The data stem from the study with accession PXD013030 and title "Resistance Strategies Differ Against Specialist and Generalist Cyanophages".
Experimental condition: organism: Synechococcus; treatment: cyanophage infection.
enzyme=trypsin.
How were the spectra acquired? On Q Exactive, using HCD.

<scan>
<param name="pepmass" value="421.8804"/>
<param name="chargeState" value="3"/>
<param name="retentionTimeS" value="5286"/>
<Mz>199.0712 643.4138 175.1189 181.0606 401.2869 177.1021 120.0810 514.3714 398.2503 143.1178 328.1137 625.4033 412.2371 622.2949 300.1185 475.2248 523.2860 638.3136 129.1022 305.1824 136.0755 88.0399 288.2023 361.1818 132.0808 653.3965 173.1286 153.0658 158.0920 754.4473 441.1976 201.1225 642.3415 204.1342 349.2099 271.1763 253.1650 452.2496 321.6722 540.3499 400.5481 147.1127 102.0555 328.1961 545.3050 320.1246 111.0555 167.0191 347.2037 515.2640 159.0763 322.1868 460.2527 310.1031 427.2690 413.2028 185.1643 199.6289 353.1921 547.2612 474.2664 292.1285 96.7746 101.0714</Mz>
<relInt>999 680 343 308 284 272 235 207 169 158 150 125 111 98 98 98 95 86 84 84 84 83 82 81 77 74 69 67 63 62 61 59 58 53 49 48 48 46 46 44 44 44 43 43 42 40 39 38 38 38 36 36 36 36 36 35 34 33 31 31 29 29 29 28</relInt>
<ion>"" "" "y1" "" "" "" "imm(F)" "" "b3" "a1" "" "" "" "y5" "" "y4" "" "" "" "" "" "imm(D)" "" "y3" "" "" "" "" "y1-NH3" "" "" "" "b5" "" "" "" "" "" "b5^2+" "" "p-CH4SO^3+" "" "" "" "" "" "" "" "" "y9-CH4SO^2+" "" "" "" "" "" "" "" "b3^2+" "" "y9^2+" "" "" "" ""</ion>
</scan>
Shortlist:
- (+57.02)-LRAPM(+15.99)FNADR (confidence 0.70)
Neutral mass: 1262.619 Da